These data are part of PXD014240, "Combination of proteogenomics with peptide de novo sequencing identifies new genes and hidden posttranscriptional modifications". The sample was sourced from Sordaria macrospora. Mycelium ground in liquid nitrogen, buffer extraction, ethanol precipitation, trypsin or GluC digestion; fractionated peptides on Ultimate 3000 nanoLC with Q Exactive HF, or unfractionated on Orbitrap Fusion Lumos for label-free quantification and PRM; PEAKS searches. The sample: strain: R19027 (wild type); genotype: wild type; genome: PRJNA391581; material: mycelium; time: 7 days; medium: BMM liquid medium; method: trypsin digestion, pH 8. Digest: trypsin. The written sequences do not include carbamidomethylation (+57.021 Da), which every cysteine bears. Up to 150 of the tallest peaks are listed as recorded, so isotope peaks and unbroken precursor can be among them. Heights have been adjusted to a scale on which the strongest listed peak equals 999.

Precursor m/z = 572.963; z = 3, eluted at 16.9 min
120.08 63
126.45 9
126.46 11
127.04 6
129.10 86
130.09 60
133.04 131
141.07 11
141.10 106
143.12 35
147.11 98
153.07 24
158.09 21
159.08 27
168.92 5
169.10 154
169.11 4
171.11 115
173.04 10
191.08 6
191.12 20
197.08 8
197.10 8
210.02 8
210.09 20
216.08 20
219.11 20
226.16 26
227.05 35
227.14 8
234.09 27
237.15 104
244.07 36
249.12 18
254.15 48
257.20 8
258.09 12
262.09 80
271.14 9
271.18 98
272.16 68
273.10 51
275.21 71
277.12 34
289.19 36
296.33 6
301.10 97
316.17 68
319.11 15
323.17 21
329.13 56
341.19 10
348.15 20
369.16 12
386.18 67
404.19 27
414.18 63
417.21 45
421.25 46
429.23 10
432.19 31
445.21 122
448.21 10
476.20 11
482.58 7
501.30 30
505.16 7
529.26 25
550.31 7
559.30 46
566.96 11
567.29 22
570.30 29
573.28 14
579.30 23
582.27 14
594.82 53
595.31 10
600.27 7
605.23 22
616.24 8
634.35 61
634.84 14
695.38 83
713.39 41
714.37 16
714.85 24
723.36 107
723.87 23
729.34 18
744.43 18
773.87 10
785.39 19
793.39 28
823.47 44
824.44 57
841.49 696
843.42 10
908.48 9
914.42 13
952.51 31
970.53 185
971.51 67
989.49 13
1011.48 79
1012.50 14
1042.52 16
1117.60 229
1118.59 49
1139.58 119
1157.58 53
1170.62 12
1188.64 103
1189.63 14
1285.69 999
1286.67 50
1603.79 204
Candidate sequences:
- LGTCPAFEPSRPEKK	very strong, 99%
Matched intensity: 76%
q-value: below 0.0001
Source protein: Uncharacterized protein (SMACR_08133, A0A8S8ZDZ7)
Residues: 534-548
Protein's organism: Sordaria macrospora
Measured neutral mass: 1715.867 Da
Order not shown by the fragments: S10-R11, P12-E13
Peak identities: imm(F) at 120.08 | y(1)-H2O at 129.10 | y(1)-NH3 at 130.09 | imm(C(cam)) at 133.04 | internal-GT-H2O at 141.07 | internal-PA-CO at 141.10 | a(2) at 143.12 | y(1) at 147.11 | internal-GT at 159.08 | internal-PA at 169.10 | b(2) at 171.11 | internal-AF-CO at 191.12 | internal-AF at 219.11 | internal-TC-CO at 234.09 | internal-TC-H2O at 244.07 | internal-FE-CO at 249.12 | b(3)-H2O at 254.15 | y(2)-H2O at 257.20 | internal-CP at 258.09 | internal-TC at 262.09 | b(3) at 272.16 | y(2) at 275.21 | internal-FE at 277.12 | internal-GTC-H2O at 301.10 | internal-PAF at 316.17 | internal-GTC at 319.11 | internal-CPA at 329.13 | internal-AFE at 348.15 | a(4) at 404.19 | b(4)-H2O at 414.18 | y(7)++ at 421.25 | b(4) at 432.19 | internal-PAFE at 445.21 | internal-CPAF at 476.20 | y(12)+++ at 482.58 | y(4) at 501.30 | y(9)++ at 559.30 | parent-H2O+++ at 566.96 | parent-NH3+++ at 567.29 | b(6)-H2O at 582.27 | y(10)++ at 594.82 | b(6) at 600.27 | y(11)-H2O++ at 634.35 | y(11)-NH3++ at 634.84 | internal-PSRPEK at 695.38 | y(12)-H2O++ at 714.37 | y(12)-NH3++ at 714.85 | y(12)++ at 723.36 | y(12)++ isotope at 723.87 | b(7)-H2O at 729.34 | y(6) at 744.43 | y(14)-H2O++ at 793.39 | y(7)-H2O at 823.47 | y(7) at 841.49 | y(8) at 970.53 | y(9) at 1117.60 | y(10)-H2O at 1170.62 | y(10) at 1188.64 | y(11) at 1285.69 | y(14) at 1603.79